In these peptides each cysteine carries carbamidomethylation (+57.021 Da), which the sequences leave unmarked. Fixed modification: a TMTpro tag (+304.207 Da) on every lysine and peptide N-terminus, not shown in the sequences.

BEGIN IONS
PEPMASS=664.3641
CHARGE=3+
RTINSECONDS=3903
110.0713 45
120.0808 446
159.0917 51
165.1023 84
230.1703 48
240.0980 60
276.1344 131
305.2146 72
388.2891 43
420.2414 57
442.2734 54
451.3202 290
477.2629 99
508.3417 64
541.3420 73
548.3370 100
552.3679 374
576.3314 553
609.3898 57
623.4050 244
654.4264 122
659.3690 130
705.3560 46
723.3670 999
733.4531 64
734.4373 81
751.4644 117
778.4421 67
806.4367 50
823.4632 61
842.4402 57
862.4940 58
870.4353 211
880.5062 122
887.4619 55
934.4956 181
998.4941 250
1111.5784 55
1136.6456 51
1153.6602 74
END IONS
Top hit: DGVM(ox)FQIEQATK
Reliability: very strong, 99%
Formula: C75[13C]14H145N17[15N]4O27S
Calculated monoisotopic mass: 1990.0691 Da
Matched intensity: 83%
Bond coverage: 11 of 11
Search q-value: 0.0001
Species: Rattus norvegicus
Neutral mass: 1990.070 Da
Stretches of unproven order: none
Fragment annotation:
- 723.3670: b4+
- 576.3314: b3+
- 120.0808: F immonium
- 552.3679: y2+
- 451.3202: y1+
- 998.4941: b6+
- 623.4050: y3+
- 870.4353: b5+
- 934.4956: b6-CH4SO+
- 276.1344: int FQ
- 659.3690: b4-CH4SO+
- 880.5062: y5+
- 751.4644: y4+
- 548.3370: a3+
- 477.2629: b2+
- 734.4373: y4-NH3+
- 305.2146: cleaved tag
- 733.4531: y4-H2O+
- 862.4940: y5-H2O+
- 420.2414: b1+
- 842.4402: a5+
- 1111.5784: b7+
- 806.4367: b5-CH4SO+
- 705.3560: b4-H2O+

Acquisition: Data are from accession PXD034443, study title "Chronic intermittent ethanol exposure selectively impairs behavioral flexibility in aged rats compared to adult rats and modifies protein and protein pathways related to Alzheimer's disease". The analysed material came from Rattus norvegicus. The sample: material: hippocampus; time: aged (70 weeks old at start); tmt mix: ethanol gavage and water gavage rats; fraction: 3. Digestion: trypsin. Acquisition was done on Q Exactive HF.